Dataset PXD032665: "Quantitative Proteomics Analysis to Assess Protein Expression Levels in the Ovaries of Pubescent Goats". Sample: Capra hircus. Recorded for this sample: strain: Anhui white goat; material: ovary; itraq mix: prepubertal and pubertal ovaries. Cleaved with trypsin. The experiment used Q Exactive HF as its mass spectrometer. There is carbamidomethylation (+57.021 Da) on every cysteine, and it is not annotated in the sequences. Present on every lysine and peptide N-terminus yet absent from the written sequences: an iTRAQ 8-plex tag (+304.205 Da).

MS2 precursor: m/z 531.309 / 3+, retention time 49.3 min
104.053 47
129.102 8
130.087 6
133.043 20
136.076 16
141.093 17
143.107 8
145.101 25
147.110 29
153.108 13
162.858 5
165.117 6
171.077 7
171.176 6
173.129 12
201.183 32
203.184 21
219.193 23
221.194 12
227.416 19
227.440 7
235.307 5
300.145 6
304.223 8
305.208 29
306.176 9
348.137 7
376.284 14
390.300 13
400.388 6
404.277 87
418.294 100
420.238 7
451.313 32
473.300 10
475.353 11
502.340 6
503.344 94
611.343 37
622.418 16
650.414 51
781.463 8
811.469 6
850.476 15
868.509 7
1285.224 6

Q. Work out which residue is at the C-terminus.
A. It is lysine (K).

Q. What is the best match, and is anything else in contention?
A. VVFMSLCK
Certainty: 99%

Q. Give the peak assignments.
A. 104.053: M immonium | 133.043: C(cam) immonium | 305.208: tag ion | 306.176: y2²⁺ | 376.284: a1 | 404.277: b1 | 451.313: y1 | 475.353: a2 | 503.344: b2 | 611.343: y2 | 622.418: a3 | 650.414: b3 | 850.476: b5-H2O